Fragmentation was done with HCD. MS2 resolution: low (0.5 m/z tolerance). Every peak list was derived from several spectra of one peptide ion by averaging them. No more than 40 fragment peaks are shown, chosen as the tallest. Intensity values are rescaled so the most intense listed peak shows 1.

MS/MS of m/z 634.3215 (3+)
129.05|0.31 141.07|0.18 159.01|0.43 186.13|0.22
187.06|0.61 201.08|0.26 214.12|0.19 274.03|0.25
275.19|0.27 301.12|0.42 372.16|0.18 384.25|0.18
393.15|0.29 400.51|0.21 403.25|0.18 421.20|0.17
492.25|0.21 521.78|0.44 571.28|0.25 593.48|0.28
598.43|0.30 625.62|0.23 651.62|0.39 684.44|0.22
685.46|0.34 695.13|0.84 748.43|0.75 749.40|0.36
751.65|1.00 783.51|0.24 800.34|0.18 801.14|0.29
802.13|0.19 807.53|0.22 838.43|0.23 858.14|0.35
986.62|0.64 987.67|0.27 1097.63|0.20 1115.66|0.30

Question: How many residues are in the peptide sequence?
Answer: 18 residues in total.

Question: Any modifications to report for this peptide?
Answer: Modifications to report: none.

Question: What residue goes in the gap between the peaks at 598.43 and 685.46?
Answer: Gap: 87.03 | Match: serine (S) | Residue mass: 87.03

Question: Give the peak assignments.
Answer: 275.19 [y2 +KK], 598.43 [y5 +PLL], 685.46 [y6 +S], 800.34 [y7 +D], 986.62 [y9 +GE], 1115.66 [y10 +E], 651.62 [y12^2 +DA], 695.13 [y13^2 +S], 751.65 [y14^2 +L], 801.14 [y15^2 +V], 858.14 [y16^2 +N], 187.06 [b2 +GE], 301.12 [b3 +N], 129.05 [y1-18], 783.51 [y7-17], 1097.63 [y10-18], 748.43 [b15-18^2], 159.01 [a2], 372.16 [a4], 987.67 [y9 isotope]

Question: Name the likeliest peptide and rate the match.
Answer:
1. GENVLSDAEGEDSPLLKK (high, 99%)

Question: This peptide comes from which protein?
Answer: Gamma-glutamylputrescine synthetase PuuA (puuA, P78061), residues 292 to 309.

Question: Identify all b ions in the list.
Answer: b2 and b3.

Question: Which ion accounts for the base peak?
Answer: For m/z 751.65, the assignment is y14^2: the last 14 residues (LSDAEGEDSPLLKK), charge 2+.

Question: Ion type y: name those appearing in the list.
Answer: y2, y5, y6, y7, y9, y10, y12, y13, y14, y15 and y16.